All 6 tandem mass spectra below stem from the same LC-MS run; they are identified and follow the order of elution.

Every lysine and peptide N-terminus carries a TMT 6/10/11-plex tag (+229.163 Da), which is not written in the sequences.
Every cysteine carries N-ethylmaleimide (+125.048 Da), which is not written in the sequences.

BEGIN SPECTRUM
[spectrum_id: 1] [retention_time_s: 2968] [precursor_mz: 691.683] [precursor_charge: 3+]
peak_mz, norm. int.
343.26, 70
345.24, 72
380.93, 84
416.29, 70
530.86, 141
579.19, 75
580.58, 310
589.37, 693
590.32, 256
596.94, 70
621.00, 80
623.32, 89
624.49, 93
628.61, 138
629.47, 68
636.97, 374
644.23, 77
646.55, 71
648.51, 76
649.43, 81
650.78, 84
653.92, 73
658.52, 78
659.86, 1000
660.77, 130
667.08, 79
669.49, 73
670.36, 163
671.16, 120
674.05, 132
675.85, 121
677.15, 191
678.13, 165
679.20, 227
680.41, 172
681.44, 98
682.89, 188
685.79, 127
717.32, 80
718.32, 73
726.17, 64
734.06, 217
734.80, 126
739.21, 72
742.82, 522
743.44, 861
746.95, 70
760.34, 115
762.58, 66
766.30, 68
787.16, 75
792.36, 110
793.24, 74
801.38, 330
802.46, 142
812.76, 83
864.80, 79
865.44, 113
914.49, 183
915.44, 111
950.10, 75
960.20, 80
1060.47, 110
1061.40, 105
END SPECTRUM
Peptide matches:
* IMDPN[Deamidated]IVGNEHYDVAR (firm, 98%)
Assignments:
b3: 589.37
y13++: 742.82
y11++: 636.97
b5: 801.38
y10++: 580.58
b3 isotope: 590.32
y13-H2O++: 734.06
b6 or b14++: 914.49
b5 isotope: 802.46
y9++: 530.86
y6: 760.34
y9: 1060.47
y5: 623.32
y6++: 380.93
b10-H2O++: 648.51
b15++: 950.10
y3: 345.24
b1: 343.26

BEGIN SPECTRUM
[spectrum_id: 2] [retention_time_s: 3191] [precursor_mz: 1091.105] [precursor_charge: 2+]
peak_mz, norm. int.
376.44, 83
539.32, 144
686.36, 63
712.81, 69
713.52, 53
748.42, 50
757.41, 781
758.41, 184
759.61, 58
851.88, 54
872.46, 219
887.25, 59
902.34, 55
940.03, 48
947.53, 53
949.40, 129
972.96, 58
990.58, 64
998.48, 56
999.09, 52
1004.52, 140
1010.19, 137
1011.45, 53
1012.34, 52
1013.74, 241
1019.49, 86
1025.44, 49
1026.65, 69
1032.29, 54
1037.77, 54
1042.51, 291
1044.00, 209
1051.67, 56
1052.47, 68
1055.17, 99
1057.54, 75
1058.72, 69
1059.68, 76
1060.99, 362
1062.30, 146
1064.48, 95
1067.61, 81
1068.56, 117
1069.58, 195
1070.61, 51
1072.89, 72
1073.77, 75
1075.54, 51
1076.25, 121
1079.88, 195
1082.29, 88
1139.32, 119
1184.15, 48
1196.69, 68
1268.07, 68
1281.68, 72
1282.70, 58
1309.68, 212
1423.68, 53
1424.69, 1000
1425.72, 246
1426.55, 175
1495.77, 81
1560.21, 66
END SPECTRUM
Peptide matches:
* MYKEEGLN[Deamidated]AFYK (firm, 99%)
Assignments:
b8: 1424.69
y4: 757.41
y7: 1042.51
b8 isotope: 1425.72
y5: 872.46
b7: 1309.68
y4 isotope: 758.41
y2: 539.32
precursor-H2O++: 1082.29
b9: 1495.77
a7: 1281.68
b8++: 712.81
b6: 1196.69
y3: 686.36
y7-NH3: 1025.44

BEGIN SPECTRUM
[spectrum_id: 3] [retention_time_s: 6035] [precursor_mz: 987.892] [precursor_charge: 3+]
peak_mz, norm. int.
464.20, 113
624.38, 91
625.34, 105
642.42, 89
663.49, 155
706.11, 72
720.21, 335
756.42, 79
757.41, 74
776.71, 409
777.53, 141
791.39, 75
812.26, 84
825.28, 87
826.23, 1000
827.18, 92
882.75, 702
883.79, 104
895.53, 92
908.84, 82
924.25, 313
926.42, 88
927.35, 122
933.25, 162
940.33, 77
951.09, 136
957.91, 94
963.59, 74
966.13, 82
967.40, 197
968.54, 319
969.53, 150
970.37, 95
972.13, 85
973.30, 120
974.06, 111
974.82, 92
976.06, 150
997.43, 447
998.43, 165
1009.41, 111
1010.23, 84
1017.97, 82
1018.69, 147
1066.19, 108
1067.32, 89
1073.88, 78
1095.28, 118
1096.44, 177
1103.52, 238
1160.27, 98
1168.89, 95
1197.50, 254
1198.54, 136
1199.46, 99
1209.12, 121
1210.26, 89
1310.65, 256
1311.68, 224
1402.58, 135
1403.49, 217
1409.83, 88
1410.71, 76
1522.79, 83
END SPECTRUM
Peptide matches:
* GANAVNPDKLLVITVATAETEGYR via the M+1 peak (firm, 99%)
Assignments:
b12++: 826.23
b13++: 882.75
y9: 997.43
b11++: 776.71
b10++: 720.21
b8: 968.54
b14-H2O++: 924.25
y12: 1310.65
y11: 1197.50
y12 isotope: 1311.68
y10: 1096.44
y9 isotope: 998.43
b14++: 933.25
b9++: 663.49
b8 isotope: 969.53
y11 isotope: 1198.54
b18-H2O++: 1095.28
y5 or b5-NH3: 625.34
b19++: 1168.89
b5-H2O: 624.38
b5: 642.42
y8: 926.42
y13: 1409.83
y7: 825.28
y14: 1522.79
b16++: 1017.97
b6: 756.42
y13 isotope: 1410.71

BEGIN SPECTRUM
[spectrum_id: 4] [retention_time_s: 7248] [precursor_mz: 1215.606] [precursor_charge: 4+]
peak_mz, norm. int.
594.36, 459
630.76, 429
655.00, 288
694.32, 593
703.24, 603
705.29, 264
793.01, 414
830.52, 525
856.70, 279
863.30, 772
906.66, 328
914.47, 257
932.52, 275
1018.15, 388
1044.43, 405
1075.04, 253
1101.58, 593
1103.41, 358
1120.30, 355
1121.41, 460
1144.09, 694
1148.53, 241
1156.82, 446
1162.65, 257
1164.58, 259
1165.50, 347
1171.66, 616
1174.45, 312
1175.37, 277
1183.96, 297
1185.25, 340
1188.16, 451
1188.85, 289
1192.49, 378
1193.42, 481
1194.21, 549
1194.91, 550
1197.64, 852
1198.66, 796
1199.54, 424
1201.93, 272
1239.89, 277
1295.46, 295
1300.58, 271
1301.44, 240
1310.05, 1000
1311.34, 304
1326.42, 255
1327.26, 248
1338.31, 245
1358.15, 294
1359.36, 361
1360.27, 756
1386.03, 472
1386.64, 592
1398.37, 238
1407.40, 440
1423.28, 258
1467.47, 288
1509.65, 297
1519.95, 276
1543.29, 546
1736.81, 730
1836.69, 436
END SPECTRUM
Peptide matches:
* MDDKNVVPICQPSAGVHIVMPGYYSPENMGLLDPATSDGR via the M+2 peak (good, 85%)
Assignments:
y25++: 1360.27
y7: 703.24
y11: 1101.58
b33+++: 1386.03
b17++: 1188.16
b7++: 630.76
y10: 1044.43
b23-H2O++ or b23-NH3++: 1509.65
y28++: 1467.47
y37+++: 1423.28
y9-NH3 or b11++: 914.47

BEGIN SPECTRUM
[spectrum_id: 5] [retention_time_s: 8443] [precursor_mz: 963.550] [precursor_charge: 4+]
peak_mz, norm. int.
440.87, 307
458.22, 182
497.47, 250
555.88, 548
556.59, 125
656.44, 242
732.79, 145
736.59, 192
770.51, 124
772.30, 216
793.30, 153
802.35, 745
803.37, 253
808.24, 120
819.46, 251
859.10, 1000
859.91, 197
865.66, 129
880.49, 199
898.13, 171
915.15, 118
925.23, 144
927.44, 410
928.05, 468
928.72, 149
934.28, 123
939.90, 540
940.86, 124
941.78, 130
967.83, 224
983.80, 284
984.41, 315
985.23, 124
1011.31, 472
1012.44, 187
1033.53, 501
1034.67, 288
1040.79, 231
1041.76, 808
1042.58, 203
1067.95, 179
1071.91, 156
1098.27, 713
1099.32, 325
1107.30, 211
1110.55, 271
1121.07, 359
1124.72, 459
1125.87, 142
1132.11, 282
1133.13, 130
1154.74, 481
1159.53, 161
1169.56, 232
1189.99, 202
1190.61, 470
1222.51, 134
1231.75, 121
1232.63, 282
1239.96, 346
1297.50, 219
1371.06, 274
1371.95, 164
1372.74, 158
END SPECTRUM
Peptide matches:
* DIPGQASLVFDVALLDLHNPKDTISIENK via the M+1 peak (firm, 99%)
Assignments:
y11++: 859.10
y14++: 1041.76
y15++: 1098.27
b22+++: 939.90
y7: 1033.53
y16++: 1154.74
b8 or b24+++: 1011.31
y17++: 1190.61
b19++: 1124.72
y12++: 927.44
b27+++: 1121.07
y18++: 1239.96
y7 isotope: 1034.67
y20++: 1371.06
b9: 1110.55
y5: 819.46
y28+++: 1169.56
y19++: 1297.50
b7-H2O: 880.49
b2: 458.22
b18++: 1067.95
b6-H2O: 793.30

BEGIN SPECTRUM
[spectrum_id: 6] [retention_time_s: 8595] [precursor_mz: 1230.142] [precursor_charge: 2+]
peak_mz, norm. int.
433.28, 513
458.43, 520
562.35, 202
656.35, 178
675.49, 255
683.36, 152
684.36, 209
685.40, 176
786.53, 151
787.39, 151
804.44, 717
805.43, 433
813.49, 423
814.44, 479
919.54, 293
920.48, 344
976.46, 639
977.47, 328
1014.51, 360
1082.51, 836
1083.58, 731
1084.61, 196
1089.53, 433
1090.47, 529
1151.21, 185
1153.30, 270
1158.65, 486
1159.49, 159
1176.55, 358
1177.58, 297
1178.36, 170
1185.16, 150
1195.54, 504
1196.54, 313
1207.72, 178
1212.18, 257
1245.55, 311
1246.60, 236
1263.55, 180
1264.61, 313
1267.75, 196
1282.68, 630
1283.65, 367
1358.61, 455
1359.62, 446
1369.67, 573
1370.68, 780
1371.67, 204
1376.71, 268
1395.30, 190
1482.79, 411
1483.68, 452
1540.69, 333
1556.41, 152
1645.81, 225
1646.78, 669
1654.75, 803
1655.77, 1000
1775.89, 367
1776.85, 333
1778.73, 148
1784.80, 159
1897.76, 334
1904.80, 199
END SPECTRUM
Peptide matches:
* DLPEEYLSSIYDEIEGK via the M+1 peak (firm, 99%)
Assignments:
b12 isotope: 1655.77
y7: 1082.51
b12: 1654.75
y5: 804.44
b6: 976.46
y9: 1282.68
y10: 1369.67
y2: 433.28
y8: 1195.54
y11 isotope: 1483.68
b7: 1089.53
y5 isotope: 805.43
b5: 813.49
y11: 1482.79
y9 isotope: 1283.65
b8: 1176.55
b6 isotope: 977.47
y8 isotope: 1196.54
b9-H2O: 1245.55
y6: 919.54
b10: 1376.71
y4: 675.49
b9-H2O isotope: 1246.60
y12: 1645.81
b4: 684.36
y3: 562.35
b9: 1263.55
a4: 656.35
y5-H2O: 786.53

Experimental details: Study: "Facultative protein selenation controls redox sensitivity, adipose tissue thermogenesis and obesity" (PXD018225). This one is from Mus musculus. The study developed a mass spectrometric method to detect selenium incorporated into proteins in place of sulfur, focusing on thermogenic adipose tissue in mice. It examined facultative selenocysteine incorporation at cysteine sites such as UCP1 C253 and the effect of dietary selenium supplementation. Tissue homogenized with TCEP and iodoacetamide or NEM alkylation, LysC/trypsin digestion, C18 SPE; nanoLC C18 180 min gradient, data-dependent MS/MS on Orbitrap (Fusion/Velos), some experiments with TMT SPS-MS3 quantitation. Protease: trypsin. Fragmentation: CID; instrument: LTQ Orbitrap Velos. Low-resolution MS/MS; allow 0.5 m/z on fragment masses.